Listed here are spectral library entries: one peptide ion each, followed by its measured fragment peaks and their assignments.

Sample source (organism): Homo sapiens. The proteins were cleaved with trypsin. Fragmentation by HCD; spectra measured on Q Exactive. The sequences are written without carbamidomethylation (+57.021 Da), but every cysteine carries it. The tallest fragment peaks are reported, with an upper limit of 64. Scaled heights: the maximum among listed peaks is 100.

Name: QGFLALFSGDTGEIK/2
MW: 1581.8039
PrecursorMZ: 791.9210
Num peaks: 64
110.073 24
120.082 100 imm. F
129.104 63 y1-H2O+
130.088 11 y1-NH3+
131.072 9
132.079 9
136.078 29
147.114 25 y1+
157.136 14 int. LA-CO
175.122 14
185.132 12 int. LA
186.090 26 b2+
199.185 15
201.128 16
211.149 9
215.144 9
221.131 72
243.115 12
247.114 13
249.124 13
260.201 13 y2+
262.124 18
315.151 10 b3-H2O+
316.137 16 b3-NH3+
333.160 51 b3+
343.237 31
389.227 10
401.226 18
428.233 10 b4-H2O+
429.221 28 b4-NH3+
430.216 9
446.252 15 b4+
499.271 9 b5-H2O+
500.255 28 b5-NH3+
547.307 24 y5+
614.333 11
719.364 18 y7+
735.439 20
747.380 22
763.389 20
764.371 14
769.392 44
770.386 12
773.372 10
774.393 9
782.907 23 precursor-H2O++
794.414 12
806.405 38 y8+
807.388 13
848.496 9
907.489 11
935.545 11
944.520 10
953.475 74 y9+
954.448 22
1032.040 12
1066.551 62 y10+
1082.579 13
1105.070 19
1137.599 44 y11+
1138.554 17
1250.656 21 y12+
1268.668 13
1543.841 30
Estimated confidence: very high

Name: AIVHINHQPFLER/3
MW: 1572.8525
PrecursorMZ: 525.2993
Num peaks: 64
110.073 48 imm. H
120.082 34 imm. F
129.104 36
136.078 16
143.120 10
147.116 14
157.100 8
157.136 52 a2+
175.122 25 y1+
177.105 12
185.130 30 b2+
187.147 6
197.131 6
220.113 6
223.157 7
228.137 7 int. IN
237.137 21 int. VH
251.105 8
251.156 6
272.122 7
304.165 8 y2+
315.664 6
331.191 15 y5++
350.220 6 int. IVH
365.197 12 int. HIN
379.231 8
386.216 8 y6-H2O++
399.255 8
401.742 14
402.252 7
417.249 11 y3+
421.259 11 b4+
425.233 7
457.259 8 b8++
466.249 7
470.742 6
517.777 7
564.324 15 y4+
581.277 12
601.360 12
621.346 8
637.330 7 y10-NH3++
642.322 14
645.839 11 y10++
648.388 11 b6+
661.375 100 y5+
667.316 9
686.867 7 y11-NH3++
694.350 8
695.376 9 y11++
700.437 7
757.439 6
771.401 7
772.410 9 y6-NH3+
779.389 7
785.445 13 b7+
789.430 11 y6+
797.495 9
803.402 7
823.401 9
895.413 10
926.480 8 y7+
937.432 11
1040.515 12 y8+
Estimated confidence: very high

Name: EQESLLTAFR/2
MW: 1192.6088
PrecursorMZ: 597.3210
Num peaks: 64
84.046 7 imm. E-H2O
84.082 7
86.085 3
86.097 100 imm. L/I
101.072 3 imm. Q
102.056 10 a1+
110.072 5
120.082 15 imm. F
129.067 4
129.104 9
130.088 3
136.077 3
142.124 5
147.115 6
159.080 3
175.121 6 y1+
185.095 3
187.146 16 int. LT-CO
191.120 4
197.131 4 int. LT-H2O
213.090 6
215.141 9 int. LT
233.169 6
240.101 11 b2-H2O+
241.088 4
254.154 5
258.111 5 b2+
300.165 4
342.128 7
361.250 5
372.155 3
390.216 6
393.236 3
429.215 3
438.167 4
494.279 8 y4+
505.199 4
514.757 4
515.255 5
518.276 3
524.306 4
604.319 4
607.360 9 y5+
630.300 4
647.316 6
649.350 3
650.333 5
720.447 3 y6+
751.300 5
763.415 3
807.481 8 y7+
816.418 3
817.432 3
849.466 3
850.471 7
920.498 4
931.443 5
936.516 9 y8+
977.536 5
978.517 13
1028.502 11
1065.542 3
1079.595 8
1080.547 4
Estimated confidence: very high

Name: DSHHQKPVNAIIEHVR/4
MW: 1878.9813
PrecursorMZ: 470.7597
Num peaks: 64
136.077 12
158.095 10 y1-NH3+
169.135 35 int. PV-CO
175.072 10 a2+
175.121 32 y1+
186.089 11 int. NA
197.130 15 int. PV
206.129 21 y3++
237.138 11 int. HV
239.153 10
240.137 15
244.166 14
257.633 8
261.646 10 y4-H2O++
266.132 7
274.190 23 y2+
299.174 8 int. NAI
309.667 7
311.176 8 int. PVN
322.118 12 b3-H2O+
327.193 17 y5++
336.208 8
340.130 14 b3+
357.181 20
358.667 8 b6-NH3++
367.177 16 b6++
382.212 18 int. PVNA
383.224 19 y10+++
394.225 13 y3-NH3+
411.252 57 y3+
420.241 7 y14++++
433.896 10
449.193 12 a4+
465.241 8 b8++
466.501 10 precursor-NH3++++
476.275 11 y8++
477.191 13 b4+
478.207 7
487.771 7
513.764 7
522.273 21
540.296 81 y4+
542.290 11
543.770 11
544.279 11
548.768 10 b10-H2O++
549.268 28 b10-NH3++
557.779 67 b10++
574.339 18 y10++
600.322 10
605.256 21 b5+
606.292 17
614.318 20 b11++
653.380 100 y5+
678.350 9
684.833 7
728.353 10
733.350 9 b6+
766.460 20 y6+
837.499 9 y7+
857.376 7
951.569 24
952.548 11
1050.605 9 y9+
Estimated confidence: very high

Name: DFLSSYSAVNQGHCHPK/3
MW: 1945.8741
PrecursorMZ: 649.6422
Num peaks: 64
136.079 29 imm. Y
141.105 10
147.114 10 y1+
169.099 13
173.130 16
175.088 7
175.122 7
191.120 6 y3++
192.104 13
201.127 9
219.116 6
221.135 8
226.120 6
235.111 100 a2+
237.126 20
244.169 24 y2+
247.111 13
249.128 7
263.105 53 b2+
265.122 13
332.167 8
376.188 8 b3+
394.180 15
505.773 8
514.287 31
519.762 13
541.266 6 y4+
549.262 23
560.312 7
574.283 6 y10++
586.328 16
617.800 13 y11++
619.289 7
633.377 7
673.394 14
678.319 6 y5+
699.344 11 y12++
699.823 7
730.383 17
734.326 7 y13-NH3++
735.343 14 y6+
742.856 12 y13++
743.344 9
766.357 9
786.367 28 y14++
802.448 12
803.436 7
817.414 45
818.407 10
835.430 8
842.918 12 y15++
843.407 12
888.455 32
929.420 17
930.448 15
977.450 27 y8+
1000.460 13
1027.572 10
1035.520 27
1076.527 12 y9+
1077.517 6
1097.512 15
1147.587 7
1234.573 9 y11+
Estimated confidence: very high